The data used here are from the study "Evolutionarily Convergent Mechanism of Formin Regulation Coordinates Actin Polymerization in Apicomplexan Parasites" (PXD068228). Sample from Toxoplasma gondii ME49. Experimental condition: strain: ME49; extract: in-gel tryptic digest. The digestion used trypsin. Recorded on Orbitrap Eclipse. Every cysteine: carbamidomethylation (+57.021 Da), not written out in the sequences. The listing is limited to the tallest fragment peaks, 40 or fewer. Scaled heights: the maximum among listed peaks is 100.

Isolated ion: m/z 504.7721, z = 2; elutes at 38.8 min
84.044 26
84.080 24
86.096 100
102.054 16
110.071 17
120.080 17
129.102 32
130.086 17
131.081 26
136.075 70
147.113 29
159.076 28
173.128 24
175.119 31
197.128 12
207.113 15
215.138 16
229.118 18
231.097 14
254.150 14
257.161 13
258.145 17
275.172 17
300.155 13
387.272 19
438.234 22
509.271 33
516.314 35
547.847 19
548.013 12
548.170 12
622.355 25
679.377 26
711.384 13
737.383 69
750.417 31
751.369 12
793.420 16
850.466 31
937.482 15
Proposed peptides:
1) ASLDLAYQK, probability 99%
Mods: none
Chemical formula: C45H73N11O15
Theoretical neutral mass: 1007.5288 Da
Bond coverage: 7 of 8
Protein match: Uncharacterized protein (TGME49_239300, S8GG84)
Location: 494-502
Protein's organism: Toxoplasma gondii
Peaks accounted for: 147.113 is y1; 275.172 is y2; 438.234 is y3; 509.271 is y4; 622.355 is y5; 737.383 is y6; 850.466 is y7; 159.076 is b2; 129.102 is y1-H2O; 130.086 is y1-NH3; 257.161 is y2-H2O; 258.145 is y2-NH3; 254.150 is b3-H2O; 131.081 is a2; 229.118 is internal LD; 300.155 is internal DLA; 84.044 is Q-NH3 immonium; 84.080 is K-NH3 immonium; 86.096 is L/I immonium; 136.075 is Y immonium